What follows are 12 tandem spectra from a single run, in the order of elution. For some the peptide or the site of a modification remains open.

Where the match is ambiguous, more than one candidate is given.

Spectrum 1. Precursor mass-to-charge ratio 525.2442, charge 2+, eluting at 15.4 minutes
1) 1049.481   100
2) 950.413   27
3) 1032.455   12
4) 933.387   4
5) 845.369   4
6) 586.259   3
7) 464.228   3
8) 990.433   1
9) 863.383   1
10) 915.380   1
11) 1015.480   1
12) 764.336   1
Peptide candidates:
* RENGECRSV (prob. 0.90)
Assignments: 464.23 = y4, 764.34 = y7, 586.26 = b5, 845.37 = b7, 915.38 = b8-NH3, 1049.48 = precursor

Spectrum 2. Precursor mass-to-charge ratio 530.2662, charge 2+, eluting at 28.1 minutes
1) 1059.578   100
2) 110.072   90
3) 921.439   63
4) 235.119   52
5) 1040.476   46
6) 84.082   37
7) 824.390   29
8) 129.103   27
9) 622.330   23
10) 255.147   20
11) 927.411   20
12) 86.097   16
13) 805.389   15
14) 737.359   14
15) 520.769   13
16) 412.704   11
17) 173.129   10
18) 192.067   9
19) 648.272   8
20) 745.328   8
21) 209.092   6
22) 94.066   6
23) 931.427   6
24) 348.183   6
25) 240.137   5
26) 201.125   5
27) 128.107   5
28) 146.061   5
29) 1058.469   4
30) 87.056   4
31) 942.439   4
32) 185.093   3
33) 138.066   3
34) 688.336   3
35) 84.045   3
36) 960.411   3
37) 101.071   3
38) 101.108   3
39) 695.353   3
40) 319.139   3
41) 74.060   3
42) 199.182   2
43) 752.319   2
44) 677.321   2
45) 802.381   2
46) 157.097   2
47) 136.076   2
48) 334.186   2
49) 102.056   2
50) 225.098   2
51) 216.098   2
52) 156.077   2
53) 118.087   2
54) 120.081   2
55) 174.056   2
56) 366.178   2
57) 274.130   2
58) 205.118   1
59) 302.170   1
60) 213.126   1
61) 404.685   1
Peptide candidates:
* KENGFTQHV (prob. 0.99)
Assignments: 118.09 = y1, 255.15 = y2, 688.34 = y6, 802.38 = y7, 931.43 = y8, 677.32 = b6, 805.39 = b7, 942.44 = b8, 366.18 = y3-NH3, 240.14 = b2-H2O, 101.11 = a1, 319.14 = int(NGF), 74.06 = imm T, 84.05 = imm E-H2O, 84.08 = imm K-NH3, 87.06 = imm N, 101.07 = imm Q, 102.06 = imm E, 110.07 = imm H, 120.08 = imm F

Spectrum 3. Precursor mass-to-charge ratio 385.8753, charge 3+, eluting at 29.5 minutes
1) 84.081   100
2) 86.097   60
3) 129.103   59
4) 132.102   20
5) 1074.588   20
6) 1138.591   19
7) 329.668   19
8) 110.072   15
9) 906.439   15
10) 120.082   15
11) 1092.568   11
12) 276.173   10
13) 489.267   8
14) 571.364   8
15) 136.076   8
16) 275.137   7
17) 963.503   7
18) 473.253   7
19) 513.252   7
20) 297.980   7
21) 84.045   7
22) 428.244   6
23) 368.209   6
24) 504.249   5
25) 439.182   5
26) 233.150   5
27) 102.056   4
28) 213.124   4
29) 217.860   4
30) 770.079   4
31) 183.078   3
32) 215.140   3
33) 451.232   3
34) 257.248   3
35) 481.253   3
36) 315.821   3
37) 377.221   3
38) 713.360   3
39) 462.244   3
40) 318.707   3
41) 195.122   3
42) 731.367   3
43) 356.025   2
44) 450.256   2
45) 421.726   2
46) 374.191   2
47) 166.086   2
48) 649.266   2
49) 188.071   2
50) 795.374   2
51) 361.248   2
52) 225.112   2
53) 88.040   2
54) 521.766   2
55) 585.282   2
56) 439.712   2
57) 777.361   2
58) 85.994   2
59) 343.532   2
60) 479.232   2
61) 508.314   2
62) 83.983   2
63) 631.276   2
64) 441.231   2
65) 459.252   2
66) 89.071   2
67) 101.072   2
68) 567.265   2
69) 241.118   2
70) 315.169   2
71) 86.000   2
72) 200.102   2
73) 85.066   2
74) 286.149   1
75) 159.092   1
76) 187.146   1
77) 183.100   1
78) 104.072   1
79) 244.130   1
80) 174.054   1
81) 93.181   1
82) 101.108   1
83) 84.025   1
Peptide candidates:
* KEM[Oxidation]DKFKTL (prob. 0.99)
Assignments: 132.10 = y1, 233.15 = y2, 361.25 = y3, 508.31 = y4, 318.71 = y5²⁺, 795.37 = b6, 462.24 = b7²⁺, 215.14 = y2-H2O, 441.23 = y7-NH3²⁺, 241.12 = b2-NH3, 631.28 = b5-NH3, 777.36 = b6-H2O, 906.44 = b7-NH3, 504.25 = b8-NH3²⁺, 101.11 = a1, 377.22 = int(FKT), 84.05 = imm E-H2O, 84.08 = imm K-NH3, 86.10 = imm L/I, 88.04 = imm D, 102.06 = imm E, 120.08 = imm F

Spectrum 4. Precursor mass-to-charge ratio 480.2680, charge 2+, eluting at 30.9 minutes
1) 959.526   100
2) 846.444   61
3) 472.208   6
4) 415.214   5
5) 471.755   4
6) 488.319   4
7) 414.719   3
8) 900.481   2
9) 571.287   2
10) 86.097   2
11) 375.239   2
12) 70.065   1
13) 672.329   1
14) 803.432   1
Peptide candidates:
* READVTRI (prob. 0.65)
* RDAEVTRL (prob. 0.20)
More than one peptide fits the precursor and some of the fragments.
Assignments for the leading candidate: 488.32 = y4, 803.43 = y7, 472.21 = b4, 571.29 = b5, 672.33 = b6, 414.72 = b7²⁺, 471.76 = precursor-NH3²⁺, 959.53 = precursor, 86.10 = imm L/I

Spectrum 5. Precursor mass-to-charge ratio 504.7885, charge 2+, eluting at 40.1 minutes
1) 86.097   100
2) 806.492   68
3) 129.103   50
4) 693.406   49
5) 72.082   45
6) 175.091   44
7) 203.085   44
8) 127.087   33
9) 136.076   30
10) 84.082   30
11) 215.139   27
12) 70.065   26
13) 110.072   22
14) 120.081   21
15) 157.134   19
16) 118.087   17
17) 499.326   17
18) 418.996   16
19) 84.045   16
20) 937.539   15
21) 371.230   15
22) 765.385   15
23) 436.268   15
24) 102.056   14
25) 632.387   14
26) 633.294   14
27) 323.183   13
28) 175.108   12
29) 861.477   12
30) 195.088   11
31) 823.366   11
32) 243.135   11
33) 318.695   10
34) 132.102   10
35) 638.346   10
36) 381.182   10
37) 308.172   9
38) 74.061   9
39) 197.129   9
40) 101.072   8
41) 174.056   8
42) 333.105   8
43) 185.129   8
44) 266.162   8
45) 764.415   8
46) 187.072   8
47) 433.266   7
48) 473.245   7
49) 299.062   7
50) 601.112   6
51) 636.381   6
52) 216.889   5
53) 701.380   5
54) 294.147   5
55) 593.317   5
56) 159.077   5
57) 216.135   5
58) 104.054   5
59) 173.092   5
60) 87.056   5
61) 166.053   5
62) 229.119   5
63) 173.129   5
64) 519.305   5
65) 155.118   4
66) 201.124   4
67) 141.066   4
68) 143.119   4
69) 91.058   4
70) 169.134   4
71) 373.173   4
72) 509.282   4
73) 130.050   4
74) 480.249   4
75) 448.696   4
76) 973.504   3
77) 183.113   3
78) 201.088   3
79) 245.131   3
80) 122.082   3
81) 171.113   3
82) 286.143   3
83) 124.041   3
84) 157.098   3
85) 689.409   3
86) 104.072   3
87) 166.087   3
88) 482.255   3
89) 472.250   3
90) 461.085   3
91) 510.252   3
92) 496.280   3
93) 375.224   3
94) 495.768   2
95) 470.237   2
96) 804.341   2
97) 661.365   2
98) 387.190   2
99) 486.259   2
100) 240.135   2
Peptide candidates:
* AMLGHKPVGV (prob. 0.99)
Assignments: 118.09 = y1, 175.11 = y2, 371.23 = y4, 499.33 = y5, 636.38 = y6, 318.70 = y6²⁺, 693.41 = y7, 806.49 = y8, 937.54 = y9, 203.09 = b2, 510.25 = b5, 638.35 = b6, 157.10 = y2-H2O, 175.09 = a2, 482.26 = a5, 496.28 = precursor-NH3²⁺, 143.12 = int(LG-CO), 169.13 = int(PV-CO), 171.11 = int(LG), 195.09 = int(GH), 197.13 = int(PV), 245.13 = int(ML), 266.16 = int(HK), 308.17 = int(LGH), 323.18 = int(GHK), 436.27 = int(LGHK), 70.07 = imm P, 72.08 = imm V, 84.08 = imm K-NH3, 86.10 = imm L/I, 104.05 = imm M, 110.07 = imm H

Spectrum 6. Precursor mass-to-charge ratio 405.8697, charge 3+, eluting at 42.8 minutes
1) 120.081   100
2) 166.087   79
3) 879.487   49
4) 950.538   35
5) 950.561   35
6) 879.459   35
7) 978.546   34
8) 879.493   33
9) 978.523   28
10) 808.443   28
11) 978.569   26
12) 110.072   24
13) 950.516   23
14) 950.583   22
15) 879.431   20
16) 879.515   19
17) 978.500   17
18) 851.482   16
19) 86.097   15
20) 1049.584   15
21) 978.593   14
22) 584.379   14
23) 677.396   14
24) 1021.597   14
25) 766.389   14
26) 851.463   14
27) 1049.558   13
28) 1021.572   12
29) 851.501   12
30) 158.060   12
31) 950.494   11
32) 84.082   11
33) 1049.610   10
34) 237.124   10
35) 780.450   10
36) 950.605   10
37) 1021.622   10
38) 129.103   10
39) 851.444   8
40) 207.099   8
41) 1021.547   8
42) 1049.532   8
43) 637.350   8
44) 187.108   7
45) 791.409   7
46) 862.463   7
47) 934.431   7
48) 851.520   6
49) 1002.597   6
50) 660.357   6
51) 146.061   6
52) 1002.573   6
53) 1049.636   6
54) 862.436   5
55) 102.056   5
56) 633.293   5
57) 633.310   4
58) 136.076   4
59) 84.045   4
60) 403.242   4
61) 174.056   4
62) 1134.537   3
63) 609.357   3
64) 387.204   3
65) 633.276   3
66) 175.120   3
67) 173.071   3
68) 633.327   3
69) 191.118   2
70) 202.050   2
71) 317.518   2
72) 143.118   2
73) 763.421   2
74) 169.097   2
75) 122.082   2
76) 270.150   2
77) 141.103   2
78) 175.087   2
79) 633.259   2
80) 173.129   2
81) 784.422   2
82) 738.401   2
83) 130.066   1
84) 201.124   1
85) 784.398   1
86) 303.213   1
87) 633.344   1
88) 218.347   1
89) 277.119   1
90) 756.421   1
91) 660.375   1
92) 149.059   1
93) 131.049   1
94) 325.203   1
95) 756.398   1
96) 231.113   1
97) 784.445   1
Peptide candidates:
* RTEHFIHEF (prob. 0.60)
Assignments: 166.09 = y1, 387.20 = b3, 784.42 = b6, 277.12 = y2-H2O, 766.39 = b6-H2O, 84.05 = imm E-H2O, 86.10 = imm L/I, 102.06 = imm E, 110.07 = imm H, 120.08 = imm F

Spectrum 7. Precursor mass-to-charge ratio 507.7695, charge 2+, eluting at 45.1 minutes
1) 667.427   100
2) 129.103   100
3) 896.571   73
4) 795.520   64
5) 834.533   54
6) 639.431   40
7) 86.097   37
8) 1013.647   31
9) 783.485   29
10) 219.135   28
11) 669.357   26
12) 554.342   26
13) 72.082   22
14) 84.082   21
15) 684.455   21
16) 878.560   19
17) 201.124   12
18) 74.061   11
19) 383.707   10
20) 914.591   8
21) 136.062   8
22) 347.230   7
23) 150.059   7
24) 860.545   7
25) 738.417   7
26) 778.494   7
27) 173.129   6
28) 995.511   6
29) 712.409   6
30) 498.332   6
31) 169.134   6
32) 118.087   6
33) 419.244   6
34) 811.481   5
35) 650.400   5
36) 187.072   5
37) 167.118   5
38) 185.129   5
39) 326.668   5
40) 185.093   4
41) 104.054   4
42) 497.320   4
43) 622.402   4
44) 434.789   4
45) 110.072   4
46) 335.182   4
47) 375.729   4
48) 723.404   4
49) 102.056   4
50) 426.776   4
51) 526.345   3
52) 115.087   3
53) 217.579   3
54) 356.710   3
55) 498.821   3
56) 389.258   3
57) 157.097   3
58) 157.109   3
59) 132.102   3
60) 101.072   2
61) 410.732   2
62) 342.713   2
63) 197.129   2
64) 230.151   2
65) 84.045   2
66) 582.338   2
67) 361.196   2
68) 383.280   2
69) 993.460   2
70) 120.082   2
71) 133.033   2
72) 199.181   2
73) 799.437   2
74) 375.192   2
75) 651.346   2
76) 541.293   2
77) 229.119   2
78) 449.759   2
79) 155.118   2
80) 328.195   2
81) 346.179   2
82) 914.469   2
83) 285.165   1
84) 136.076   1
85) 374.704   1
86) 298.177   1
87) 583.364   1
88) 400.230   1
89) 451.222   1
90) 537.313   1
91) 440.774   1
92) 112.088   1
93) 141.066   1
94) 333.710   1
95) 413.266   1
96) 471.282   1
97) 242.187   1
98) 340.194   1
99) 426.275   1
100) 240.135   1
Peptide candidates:
* SPIKDQPVM (prob. 0.90)
Assignments: 150.06 = y1, 346.18 = y3, 185.09 = b2, 298.18 = b3, 426.28 = b4, 541.29 = b5, 669.36 = b6, 335.18 = b6²⁺, 383.71 = b7²⁺, 651.35 = b6-H2O, 326.67 = b6-NH3²⁺, 374.70 = b7-H2O²⁺, 375.19 = b7-NH3²⁺, 157.10 = a2, 72.08 = imm V, 84.05 = imm Q-NH3, 84.08 = imm K-NH3, 86.10 = imm L/I, 101.07 = imm Q, 104.05 = imm M

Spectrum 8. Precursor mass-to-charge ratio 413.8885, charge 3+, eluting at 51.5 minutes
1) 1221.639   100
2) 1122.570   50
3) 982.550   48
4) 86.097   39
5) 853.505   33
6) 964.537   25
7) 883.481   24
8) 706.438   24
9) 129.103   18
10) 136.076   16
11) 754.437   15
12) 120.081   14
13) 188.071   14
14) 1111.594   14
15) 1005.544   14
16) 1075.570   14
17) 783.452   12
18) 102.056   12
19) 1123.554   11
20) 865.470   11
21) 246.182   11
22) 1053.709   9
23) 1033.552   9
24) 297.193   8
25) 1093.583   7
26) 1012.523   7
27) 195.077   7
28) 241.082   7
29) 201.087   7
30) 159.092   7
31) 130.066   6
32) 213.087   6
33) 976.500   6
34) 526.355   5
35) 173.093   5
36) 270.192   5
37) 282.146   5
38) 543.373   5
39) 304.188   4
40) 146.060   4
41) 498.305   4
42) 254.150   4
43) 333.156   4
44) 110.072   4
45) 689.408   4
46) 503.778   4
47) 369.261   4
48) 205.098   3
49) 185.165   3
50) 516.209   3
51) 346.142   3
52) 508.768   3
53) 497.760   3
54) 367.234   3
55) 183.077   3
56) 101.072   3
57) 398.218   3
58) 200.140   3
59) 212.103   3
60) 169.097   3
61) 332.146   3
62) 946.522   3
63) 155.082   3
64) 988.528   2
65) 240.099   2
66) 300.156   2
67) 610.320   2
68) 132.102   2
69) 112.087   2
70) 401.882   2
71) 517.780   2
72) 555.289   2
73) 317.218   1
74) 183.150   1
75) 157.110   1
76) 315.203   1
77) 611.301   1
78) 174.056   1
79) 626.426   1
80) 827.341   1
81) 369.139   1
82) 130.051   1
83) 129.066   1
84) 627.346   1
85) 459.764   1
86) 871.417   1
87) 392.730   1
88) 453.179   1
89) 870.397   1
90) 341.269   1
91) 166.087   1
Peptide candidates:
* QEEFYIRRV (prob. 0.99)
Assignments: 543.37 = y4, 706.44 = y5, 853.51 = y6, 982.55 = y7, 1111.59 = y8, 1122.57 = b8, 689.41 = y5-NH3, 964.54 = y7-H2O, 1093.58 = y8-H2O, 240.10 = b2-H2O, 241.08 = b2-NH3, 369.14 = b3-H2O, 516.21 = b4-H2O, 101.07 = a1, 86.10 = imm L/I, 102.06 = imm E, 112.09 = imm R-NH3, 120.08 = imm F, 136.08 = imm Y

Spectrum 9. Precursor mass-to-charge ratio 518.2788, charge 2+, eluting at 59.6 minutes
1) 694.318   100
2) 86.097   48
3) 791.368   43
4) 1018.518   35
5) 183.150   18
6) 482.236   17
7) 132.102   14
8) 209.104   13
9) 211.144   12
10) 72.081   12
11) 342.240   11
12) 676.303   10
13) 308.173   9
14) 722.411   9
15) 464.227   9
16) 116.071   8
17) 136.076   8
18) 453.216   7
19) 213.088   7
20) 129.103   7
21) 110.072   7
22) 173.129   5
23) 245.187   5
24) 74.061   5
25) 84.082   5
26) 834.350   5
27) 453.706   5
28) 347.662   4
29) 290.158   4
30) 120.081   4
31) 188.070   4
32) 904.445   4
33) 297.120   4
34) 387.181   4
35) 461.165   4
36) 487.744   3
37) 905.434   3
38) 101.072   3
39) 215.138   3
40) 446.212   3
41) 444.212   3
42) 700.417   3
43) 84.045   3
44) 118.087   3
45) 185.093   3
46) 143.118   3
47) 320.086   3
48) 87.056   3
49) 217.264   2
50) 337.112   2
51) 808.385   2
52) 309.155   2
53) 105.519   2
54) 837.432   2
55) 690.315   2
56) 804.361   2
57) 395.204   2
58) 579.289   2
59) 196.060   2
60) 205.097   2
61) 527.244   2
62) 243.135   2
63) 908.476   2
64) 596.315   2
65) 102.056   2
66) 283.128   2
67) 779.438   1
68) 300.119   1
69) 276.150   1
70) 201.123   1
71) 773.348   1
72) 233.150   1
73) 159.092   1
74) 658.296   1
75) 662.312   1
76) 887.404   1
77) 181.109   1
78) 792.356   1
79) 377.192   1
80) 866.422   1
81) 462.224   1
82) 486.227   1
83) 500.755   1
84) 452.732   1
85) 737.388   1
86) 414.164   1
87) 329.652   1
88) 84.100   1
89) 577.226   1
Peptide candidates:
* HAVSSPDPLL (prob. 0.99)
Assignments: 132.10 = y1, 245.19 = y2, 342.24 = y3, 209.10 = b2, 308.17 = b3, 395.20 = b4, 482.24 = b5, 579.29 = b6, 694.32 = b7, 347.66 = b7²⁺, 791.37 = b8, 904.45 = b9, 452.73 = b9²⁺, 290.16 = b3-H2O, 377.19 = b4-H2O, 464.23 = b5-H2O, 676.30 = b7-H2O, 387.18 = b8-H2O²⁺, 181.11 = a2, 183.15 = int(PL-CO), 185.09 = int(SP), 211.14 = int(PL), 213.09 = int(PD), 300.12 = int(SPD), 72.08 = imm V, 86.10 = imm L/I, 110.07 = imm H

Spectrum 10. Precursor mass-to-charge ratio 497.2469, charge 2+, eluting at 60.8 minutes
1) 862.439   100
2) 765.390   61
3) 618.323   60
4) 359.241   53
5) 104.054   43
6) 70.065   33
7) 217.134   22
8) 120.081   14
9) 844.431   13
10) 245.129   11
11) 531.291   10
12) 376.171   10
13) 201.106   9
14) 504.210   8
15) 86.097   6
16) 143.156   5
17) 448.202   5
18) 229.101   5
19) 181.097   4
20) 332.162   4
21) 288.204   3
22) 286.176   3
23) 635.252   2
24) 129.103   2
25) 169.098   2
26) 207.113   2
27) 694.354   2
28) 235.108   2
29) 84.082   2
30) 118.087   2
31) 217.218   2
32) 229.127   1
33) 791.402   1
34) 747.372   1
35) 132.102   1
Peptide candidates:
* MPFSGDIRA (prob. 0.99)
Assignments: 359.24 = y3, 531.29 = y5, 618.32 = y6, 765.39 = y7, 862.44 = y8, 229.10 = b2, 376.17 = b3, 635.25 = b6, 229.13 = y2-NH3, 844.43 = y8-H2O, 201.11 = a2, 207.11 = int(FS-CO), 217.13 = int(PF-CO), 235.11 = int(FS), 245.13 = int(PF), 332.16 = int(PFS), 504.21 = int(PFSGD), 70.07 = imm P, 86.10 = imm L/I, 104.05 = imm M, 120.08 = imm F

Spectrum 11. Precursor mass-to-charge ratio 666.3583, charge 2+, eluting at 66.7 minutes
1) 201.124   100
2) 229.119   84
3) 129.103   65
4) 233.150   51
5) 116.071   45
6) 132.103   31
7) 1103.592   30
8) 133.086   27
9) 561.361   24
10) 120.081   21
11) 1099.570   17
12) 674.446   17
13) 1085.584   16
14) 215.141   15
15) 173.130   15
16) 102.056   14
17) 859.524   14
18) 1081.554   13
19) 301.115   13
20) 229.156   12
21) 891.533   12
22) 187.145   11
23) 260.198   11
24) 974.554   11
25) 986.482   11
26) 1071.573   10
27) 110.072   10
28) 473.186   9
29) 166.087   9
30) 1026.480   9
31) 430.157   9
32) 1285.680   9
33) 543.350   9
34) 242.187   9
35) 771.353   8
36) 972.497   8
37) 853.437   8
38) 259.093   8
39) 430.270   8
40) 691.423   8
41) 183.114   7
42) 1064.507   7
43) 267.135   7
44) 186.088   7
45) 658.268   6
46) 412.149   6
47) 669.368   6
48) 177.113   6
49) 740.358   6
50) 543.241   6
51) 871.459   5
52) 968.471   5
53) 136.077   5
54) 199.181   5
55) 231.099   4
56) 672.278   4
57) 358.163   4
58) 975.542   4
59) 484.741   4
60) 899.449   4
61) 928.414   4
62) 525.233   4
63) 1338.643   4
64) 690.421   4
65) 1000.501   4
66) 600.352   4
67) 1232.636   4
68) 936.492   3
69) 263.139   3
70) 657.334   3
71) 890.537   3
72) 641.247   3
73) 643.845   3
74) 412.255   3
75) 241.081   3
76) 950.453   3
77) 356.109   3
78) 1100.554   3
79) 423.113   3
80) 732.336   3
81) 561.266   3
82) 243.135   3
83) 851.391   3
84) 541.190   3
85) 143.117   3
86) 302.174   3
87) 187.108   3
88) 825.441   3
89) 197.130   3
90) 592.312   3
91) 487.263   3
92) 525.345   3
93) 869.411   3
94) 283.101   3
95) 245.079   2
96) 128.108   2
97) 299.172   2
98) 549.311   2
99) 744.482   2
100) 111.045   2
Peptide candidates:
* VEEDGQLKSLTI (prob. 0.99)
Assignments: 132.10 = y1, 233.15 = y2, 561.36 = y5, 674.45 = y6, 859.52 = y8, 430.27 = y8²⁺, 974.55 = y9, 1103.59 = y10, 1232.64 = y11, 229.12 = b2, 358.16 = b3, 473.19 = b4, 658.27 = b6, 771.35 = b7, 899.45 = b8, 986.48 = b9, 1099.57 = b10, 215.14 = y2-H2O, 543.35 = y5-H2O, 1085.58 = y10-H2O, 641.25 = b6-NH3, 968.47 = b9-H2O, 484.74 = b9-H2O²⁺, 1081.55 = b10-H2O, 201.12 = a2, 871.46 = a8, 1071.57 = a10, 186.09 = int(GQ), 231.10 = int(EE-CO), 241.08 = int(EE-H2O), 242.19 = int(LK), 245.08 = int(ED), 259.09 = int(EE), 299.17 = int(GQL), 301.12 = int(DGQ), 302.17 = int(SLT), 430.16 = int(EDGQ), 102.06 = imm E

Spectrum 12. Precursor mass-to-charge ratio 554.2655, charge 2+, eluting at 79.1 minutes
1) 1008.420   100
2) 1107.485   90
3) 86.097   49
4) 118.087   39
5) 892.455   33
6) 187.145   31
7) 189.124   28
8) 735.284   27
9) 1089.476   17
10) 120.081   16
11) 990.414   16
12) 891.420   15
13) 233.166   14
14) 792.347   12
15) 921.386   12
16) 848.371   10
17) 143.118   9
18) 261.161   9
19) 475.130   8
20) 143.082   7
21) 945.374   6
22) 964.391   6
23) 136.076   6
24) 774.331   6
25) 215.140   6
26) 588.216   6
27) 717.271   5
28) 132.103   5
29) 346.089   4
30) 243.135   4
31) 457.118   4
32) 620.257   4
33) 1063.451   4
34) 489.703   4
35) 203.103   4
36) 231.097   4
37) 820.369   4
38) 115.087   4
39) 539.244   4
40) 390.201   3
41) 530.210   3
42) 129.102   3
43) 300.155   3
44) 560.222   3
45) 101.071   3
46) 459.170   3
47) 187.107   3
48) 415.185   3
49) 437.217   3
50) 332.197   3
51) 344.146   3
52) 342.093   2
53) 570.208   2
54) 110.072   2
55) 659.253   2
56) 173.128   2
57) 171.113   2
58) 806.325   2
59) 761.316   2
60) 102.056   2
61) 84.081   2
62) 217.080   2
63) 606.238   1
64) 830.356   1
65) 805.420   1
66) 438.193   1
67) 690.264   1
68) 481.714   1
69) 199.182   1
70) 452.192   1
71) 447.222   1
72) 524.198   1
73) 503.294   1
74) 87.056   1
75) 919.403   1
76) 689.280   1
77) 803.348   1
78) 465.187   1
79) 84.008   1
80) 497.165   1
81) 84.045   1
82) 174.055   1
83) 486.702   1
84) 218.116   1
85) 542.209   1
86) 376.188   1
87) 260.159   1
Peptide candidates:
* FLEDDDIAAV (prob. 0.99)
Assignments: 118.09 = y1, 189.12 = y2, 260.16 = y3, 261.16 = b2, 390.20 = b3, 620.26 = b5, 735.28 = b6, 848.37 = b7, 919.40 = b8, 171.11 = y2-H2O, 717.27 = b6-H2O, 830.36 = b7-H2O, 233.17 = a2, 820.37 = a7, 300.16 = int(DIA), 344.15 = int(DDI), 346.09 = int(DDD), 415.19 = int(DDIA), 459.17 = int(DDDI), 475.13 = int(EDDD), 84.05 = imm E-H2O, 86.10 = imm L/I, 102.06 = imm E, 120.08 = imm F

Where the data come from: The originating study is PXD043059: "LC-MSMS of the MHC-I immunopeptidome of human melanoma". Derived from Homo sapiens. Tissue or cell lysis in CHAPS buffer, MHC I immunoprecipitation with W6/32 antibody beads, acid elution, C18 stage-tip peptide isolation; nanoLC-MS/MS on Orbitrap (Q Exactive HF / HF-X), positive mode, data-dependent acquisition. Sample details: extract: MHC class I immunoprecipitated peptides. No digest: the peptides were measured without adding a protease.